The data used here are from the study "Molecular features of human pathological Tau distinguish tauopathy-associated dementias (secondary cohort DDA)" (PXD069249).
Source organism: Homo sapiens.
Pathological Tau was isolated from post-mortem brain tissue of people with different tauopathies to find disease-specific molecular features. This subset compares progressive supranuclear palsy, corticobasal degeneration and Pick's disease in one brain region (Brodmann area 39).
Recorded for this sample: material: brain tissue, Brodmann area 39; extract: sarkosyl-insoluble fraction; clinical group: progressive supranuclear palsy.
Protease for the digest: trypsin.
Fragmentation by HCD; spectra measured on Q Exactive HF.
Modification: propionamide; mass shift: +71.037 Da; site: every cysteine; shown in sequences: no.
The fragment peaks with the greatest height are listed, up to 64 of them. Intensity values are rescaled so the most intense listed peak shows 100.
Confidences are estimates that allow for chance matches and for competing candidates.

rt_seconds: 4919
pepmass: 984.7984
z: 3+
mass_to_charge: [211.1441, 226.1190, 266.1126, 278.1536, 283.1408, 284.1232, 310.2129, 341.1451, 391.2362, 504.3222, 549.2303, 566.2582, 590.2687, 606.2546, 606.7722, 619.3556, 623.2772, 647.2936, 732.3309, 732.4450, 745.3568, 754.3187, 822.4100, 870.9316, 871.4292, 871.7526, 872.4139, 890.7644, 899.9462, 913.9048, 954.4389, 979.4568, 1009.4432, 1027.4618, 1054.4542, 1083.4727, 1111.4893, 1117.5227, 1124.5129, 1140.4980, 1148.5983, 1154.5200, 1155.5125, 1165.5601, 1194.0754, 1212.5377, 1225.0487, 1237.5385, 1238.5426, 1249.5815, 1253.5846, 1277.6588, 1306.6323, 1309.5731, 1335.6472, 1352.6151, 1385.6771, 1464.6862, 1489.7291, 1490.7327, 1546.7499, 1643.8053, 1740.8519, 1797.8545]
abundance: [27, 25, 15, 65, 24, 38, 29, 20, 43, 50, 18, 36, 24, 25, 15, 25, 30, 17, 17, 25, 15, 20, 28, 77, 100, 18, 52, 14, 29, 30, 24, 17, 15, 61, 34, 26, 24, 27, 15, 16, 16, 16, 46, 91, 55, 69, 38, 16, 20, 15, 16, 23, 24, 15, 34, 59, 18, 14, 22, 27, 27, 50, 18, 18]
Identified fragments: 278.1536 [y_2], 391.2362 [y_3], 504.3222 [y_4], 619.3556 [y_5], 732.4450 [y_6], 1148.5983 [y_9], 1277.6588 [y_10], 1489.7291 [y_12], 745.3568 [y_12++], 1546.7499 [y_13], 1643.8053 [y_14], 822.4100 [y_14++], 1740.8519 [y_15], 870.9316 [y_15++], 1797.8545 [y_16], 1165.5601 [y_21++], 1194.0754 [y_22++], 1306.6323 [y_24++], 284.1232 [b_3], 341.1451 [b_4], 566.2582 [b_6], 623.2772 [b_7], 1027.4618 [b_11], 1155.5125 [b_12], 1212.5377 [b_13], 606.7722 [b_13++], 1309.5731 [b_14], 732.3309 [b_16++], 1054.4542 [b_21++], 1225.0487 [b_24++], 1249.5815 [y_23-NH3++], 266.1126 [b_3-H2O], 549.2303 [b_6-NH3], 606.2546 [b_7-NH3], 1009.4432 [b_11-H2O], 226.1190 [internal-PQ], 283.1408 [internal-GPQ], 590.2687 [internal-PP[Oxidation]GHQG], 871.4292 [y_15++ 13C], 1490.7327 [y_12 13C]
Sequence: GPEGPQGPP[Oxidation]GHQGPPGPDECEILDIIMK [more likely than not]
Precursor neutral mass: 2951.373 Da